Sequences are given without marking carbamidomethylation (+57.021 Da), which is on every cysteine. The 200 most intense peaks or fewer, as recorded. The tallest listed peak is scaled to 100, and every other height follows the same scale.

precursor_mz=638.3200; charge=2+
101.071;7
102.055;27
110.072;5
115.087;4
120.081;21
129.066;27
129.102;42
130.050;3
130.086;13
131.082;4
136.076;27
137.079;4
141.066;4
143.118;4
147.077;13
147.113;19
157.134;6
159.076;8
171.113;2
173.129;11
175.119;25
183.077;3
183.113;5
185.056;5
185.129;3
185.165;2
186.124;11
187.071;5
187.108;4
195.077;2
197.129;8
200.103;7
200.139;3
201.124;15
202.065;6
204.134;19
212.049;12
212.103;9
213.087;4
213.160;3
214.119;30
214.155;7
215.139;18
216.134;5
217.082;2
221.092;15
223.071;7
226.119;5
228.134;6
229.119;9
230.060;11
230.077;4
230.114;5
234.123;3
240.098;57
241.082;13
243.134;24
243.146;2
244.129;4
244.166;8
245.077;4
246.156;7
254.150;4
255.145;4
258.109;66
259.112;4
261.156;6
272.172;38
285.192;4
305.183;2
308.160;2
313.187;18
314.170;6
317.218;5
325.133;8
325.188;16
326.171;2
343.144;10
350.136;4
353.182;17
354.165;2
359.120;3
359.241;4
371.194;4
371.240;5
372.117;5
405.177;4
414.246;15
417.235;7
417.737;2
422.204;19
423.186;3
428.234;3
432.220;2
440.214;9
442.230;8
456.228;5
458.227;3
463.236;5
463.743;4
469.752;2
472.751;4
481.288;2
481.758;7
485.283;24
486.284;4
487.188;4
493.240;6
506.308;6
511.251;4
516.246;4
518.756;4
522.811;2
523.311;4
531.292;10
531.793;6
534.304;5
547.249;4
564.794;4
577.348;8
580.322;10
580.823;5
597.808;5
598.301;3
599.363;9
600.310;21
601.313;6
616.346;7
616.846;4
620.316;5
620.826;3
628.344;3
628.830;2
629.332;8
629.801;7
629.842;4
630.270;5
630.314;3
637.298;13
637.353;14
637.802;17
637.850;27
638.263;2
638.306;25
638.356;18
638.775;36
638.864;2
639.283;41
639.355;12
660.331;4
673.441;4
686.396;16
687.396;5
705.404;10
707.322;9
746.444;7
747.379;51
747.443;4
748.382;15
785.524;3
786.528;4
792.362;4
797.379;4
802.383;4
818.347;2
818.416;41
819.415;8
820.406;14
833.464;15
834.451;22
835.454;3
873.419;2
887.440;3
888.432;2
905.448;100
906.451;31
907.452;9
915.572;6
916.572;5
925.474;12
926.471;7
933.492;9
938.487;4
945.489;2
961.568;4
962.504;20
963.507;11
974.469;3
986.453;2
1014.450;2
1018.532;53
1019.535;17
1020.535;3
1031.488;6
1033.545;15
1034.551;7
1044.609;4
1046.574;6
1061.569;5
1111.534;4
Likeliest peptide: EQISAFDNVPR 99%
Modified residues: none
Chemical formula: C55H86N16O19
Precursor error: -0.1 ppm
Matched intensity: 40%
Cleavages seen: 9 of 10
Protein: Cell growth-regulating nucleolar protein (LYAR, Q9NX58)
Organism: Homo sapiens
Stretches of unproven order: E1-Q2
Labelled peaks:
- 101.071: imm Q
- 102.055: a1
- 120.081: imm F
- 131.082: internal-SA-CO
- 141.066: internal-SA-H2O
- 159.076: internal-SA
- 173.129: internal-IS-CO
- 175.119: y1
- 183.113: internal-IS-H2O
- 186.124: internal-NV-CO
- 197.129: internal-VP
- 201.124: internal-IS
- 214.119: internal-NV
- 230.077: internal-DN
- 230.114: a2
- 240.098: b2-H2O
- 241.082: b2-NH3
- 255.145: y2-NH3
- 258.109: b2
- 259.112: b2 iso1
- 272.172: y2
- 353.182: b3-H2O
- 354.165: b3-NH3
- 371.194: b3
- 371.240: y3
- 440.214: b4-H2O
- 458.227: b4
- 485.283: y4
- 486.284: y4 iso1
- 511.251: b5-H2O
- 564.794: y10-H2O 2+
- 600.310: y5
- 601.313: y5 iso1
- 629.801: prec-NH3 2+
- 747.379: y6
- 748.382: y6 iso1
- 818.416: y7
- 819.415: y7 iso1
- 887.440: y8-H2O
- 905.448: y8
- 906.451: y8 iso1
- 907.452: y8 iso2
- 986.453: b9-H2O
- 1018.532: y9
- 1019.535: y9 iso1
- 1020.535: y9 iso2

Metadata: Sample species: Homo sapiens. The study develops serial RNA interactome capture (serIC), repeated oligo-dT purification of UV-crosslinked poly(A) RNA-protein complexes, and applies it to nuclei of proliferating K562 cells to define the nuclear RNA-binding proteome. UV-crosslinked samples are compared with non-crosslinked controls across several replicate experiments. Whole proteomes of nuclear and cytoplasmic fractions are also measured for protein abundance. Sample conditions: strain: K562; material: nuclear fraction; extract: total protein; method: nanoLC-MS/MS Q Exactive Plus, data-dependent. Fragmentation used: HCD.